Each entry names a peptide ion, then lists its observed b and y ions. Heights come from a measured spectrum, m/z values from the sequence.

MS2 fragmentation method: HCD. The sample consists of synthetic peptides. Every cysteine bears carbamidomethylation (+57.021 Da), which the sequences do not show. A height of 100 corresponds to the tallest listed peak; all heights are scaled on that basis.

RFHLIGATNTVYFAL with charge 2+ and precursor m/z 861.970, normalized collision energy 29
* 132.102, 4 = y1
* 203.139, 9 = y2
* 304.177, 1 = b2
* 350.207, 6 = y3
* 398.235, 3 = b7^2
* 441.236, 4 = b3
* 448.759, 5 = b8^2
* 505.780, 19 = b9^2
* 513.271, 3 = y4
* 554.320, 9 = b4
* 556.304, 100 = b10^2
* 605.838, 58 = b11^2
* 612.339, 4 = y5
* 667.404, 18 = b5
* 687.370, 67 = b12^2
* 724.425, 4 = b6
* 760.904, 20 = b13^2
* 795.462, 9 = b7
* 796.423, 15 = b14^2
* 896.510, 5 = b8
* 1010.553, 6 = b9
* 1111.601, 11 = b10
* 1210.669, 40 = b11
* 1373.732, 31 = b12
* 1520.801, 3 = b13

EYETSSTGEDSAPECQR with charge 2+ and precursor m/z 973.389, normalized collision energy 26
* 175.119, 4 = y1
* 293.113, 6 = b2
* 303.178, 3 = y2
* 422.156, 7 = b3
* 463.208, 8 = y3
* 523.203, 5 = b4
* 610.235, 4 = b5
* 625.259, 1 = y11^2
* 689.304, 100 = y5
* 697.268, 2 = b6
* 712.291, 2 = y13^2
* 760.341, 15 = y6
* 762.815, 8 = y14^2
* 798.315, 3 = b7
* 827.336, 7 = y15^2
* 847.373, 14 = y7
* 855.337, 1 = b8
* 962.400, 18 = y8
* 984.379, 4 = b9
* 1091.442, 7 = y9
* 1099.406, 4 = b10
* 1148.464, 29 = y10
* 1186.438, 3 = b11
* 1249.511, 15 = y11
* 1257.475, 11 = b12
* 1336.543, 14 = y12
* 1423.575, 10 = y13
* 1524.623, 6 = y14

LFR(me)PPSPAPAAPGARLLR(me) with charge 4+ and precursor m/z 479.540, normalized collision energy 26
* 189.135, 1 = y1
* 345.886, 30 = y10^3
* 356.711, 5 = b6^2
* 398.761, 3 = y7^2
* 401.916, 5 = y12^3
* 405.237, 8 = b7^2
* 431.277, 2 = b3
* 434.280, 4 = y8^2
* 440.756, 11 = b8^2
* 469.798, 9 = y9^2
* 518.325, 100 = y10^2
* 552.334, 6 = y16^3
* 553.843, 8 = y11^2
* 601.356, 8 = y17^3
* 602.370, 15 = y12^2
* 645.886, 1 = y13^2
* 694.412, 6 = y14^2
* 712.414, 16 = b6
* 880.504, 8 = b8

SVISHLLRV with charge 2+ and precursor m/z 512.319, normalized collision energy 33
* 118.086, 1 = y1
* 187.108, 41 = b2
* 274.187, 6 = y2
* 300.192, 7 = b3
* 319.211, 31 = y5^2
* 362.727, 35 = y6^2
* 387.224, 2 = b4
* 387.271, 14 = y3
* 419.269, 36 = y7^2
* 453.780, 5 = b8^2
* 468.803, 4 = y8^2
* 500.355, 29 = y4
* 524.283, 3 = b5
* 637.414, 35 = y5
* 724.446, 100 = y6
* 750.451, 2 = b7
* 837.531, 70 = y7

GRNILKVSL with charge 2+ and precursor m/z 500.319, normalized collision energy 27
* 132.102, 6 = y1
* 214.130, 1 = b2
* 219.134, 45 = y2
* 318.202, 9 = y3
* 328.173, 2 = b3
* 341.722, 7 = b6^2
* 391.256, 100 = b7^2
* 434.772, 39 = b8^2
* 441.257, 8 = b4
* 446.297, 9 = y4
* 554.341, 48 = b5
* 559.381, 2 = y5
* 682.436, 53 = b6
* 781.504, 27 = b7

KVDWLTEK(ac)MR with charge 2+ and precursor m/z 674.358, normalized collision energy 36
* 175.119, 16 = y1
* 228.171, 8 = b2
* 306.159, 5 = y2
* 343.198, 14 = b3
* 476.265, 15 = y3
* 529.277, 2 = b4
* 605.308, 13 = y4
* 642.361, 2 = b5
* 706.355, 60 = y5
* 819.439, 52 = y6
* 1005.519, 70 = y7
* 1120.546, 100 = y8
* 1219.614, 41 = y9

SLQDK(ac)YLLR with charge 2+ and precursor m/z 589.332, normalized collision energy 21
* 175.119, 14 = y1
* 201.123, 24 = b2
* 288.203, 19 = y2
* 329.182, 10 = b3
* 401.287, 11 = y3
* 444.209, 4 = b4
* 489.274, 100 = y7^2
* 545.816, 9 = y8^2
* 564.350, 19 = y4
* 614.314, 7 = b5
* 734.456, 10 = y5
* 777.378, 5 = b6
* 849.483, 39 = y6
* 890.462, 7 = b7
* 977.541, 40 = y7
* 1003.546, 5 = b8

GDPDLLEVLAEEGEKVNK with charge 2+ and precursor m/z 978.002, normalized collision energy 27
* 147.113, 5 = y1
* 261.156, 18 = y2
* 360.224, 9 = y3
* 385.135, 6 = b4
* 488.319, 9 = y4
* 498.219, 30 = b5
* 611.304, 33 = b6
* 617.362, 2 = y5
* 672.854, 2 = y12^2
* 674.383, 16 = y6
* 729.396, 7 = y13^2
* 740.346, 27 = b7
* 785.938, 10 = y14^2
* 803.426, 15 = y7
* 839.415, 37 = b8
* 891.978, 100 = y16^2
* 932.468, 21 = y8
* 949.491, 1 = y17^2
* 952.499, 20 = b9
* 1003.505, 50 = y9
* 1023.536, 10 = b10
* 1116.589, 50 = y10
* 1152.578, 5 = b11
* 1215.658, 31 = y11
* 1281.621, 3 = b12
* 1338.642, 2 = b13
* 1344.701, 40 = y12
* 1457.785, 19 = y13
* 1467.685, 3 = b14
* 1570.869, 2 = y14
* 1595.780, 2 = b15
* 1685.896, 2 = y15
* 1694.848, 7 = b16
* 1808.891, 2 = b17

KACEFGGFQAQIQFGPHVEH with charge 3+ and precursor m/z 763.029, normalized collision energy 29
* 156.077, 100 = y1
* 200.139, 4 = b2
* 261.127, 5 = y4^2
* 285.119, 12 = y2
* 309.653, 4 = y5^2
* 338.164, 10 = y6^2
* 360.170, 6 = b3
* 375.666, 3 = b7^2
* 384.188, 13 = y3
* 411.698, 10 = y7^2
* 449.200, 13 = b8^2
* 475.728, 8 = y8^2
* 489.213, 11 = b4
* 513.229, 31 = b9^2
* 521.247, 13 = y4
* 532.270, 11 = y9^2
* 548.748, 32 = b10^2
* 612.777, 10 = b11^2
* 618.299, 27 = y5
* 636.281, 16 = b5
* 669.319, 11 = b12^2
* 675.321, 57 = y6
* 693.302, 9 = b6
* 750.324, 58 = b7
* 806.882, 3 = b14^2
* 822.389, 59 = y7
* 897.392, 39 = b8
* 899.937, 4 = y16^2
* 950.448, 32 = y8
* 952.449, 8 = b17^2
* 1025.451, 26 = b9
* 1063.532, 39 = y9
* 1066.505, 9 = b19^2
* 1096.488, 28 = b10
* 1191.591, 9 = y10
* 1224.547, 23 = b11
* 1262.628, 7 = y11
* 1337.631, 7 = b12

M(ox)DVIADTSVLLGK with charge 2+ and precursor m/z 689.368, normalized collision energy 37
* 147.113, 5 = y1
* 204.134, 22 = y2
* 263.070, 83 = b2
* 317.218, 23 = y3
* 362.138, 100 = b3
* 430.302, 24 = y4
* 475.222, 4 = b4
* 529.371, 5 = y5
* 616.403, 5 = y6
* 717.451, 9 = y7
* 832.477, 9 = y8
* 903.515, 23 = y9
* 1016.599, 18 = y10
* 1115.667, 3 = y11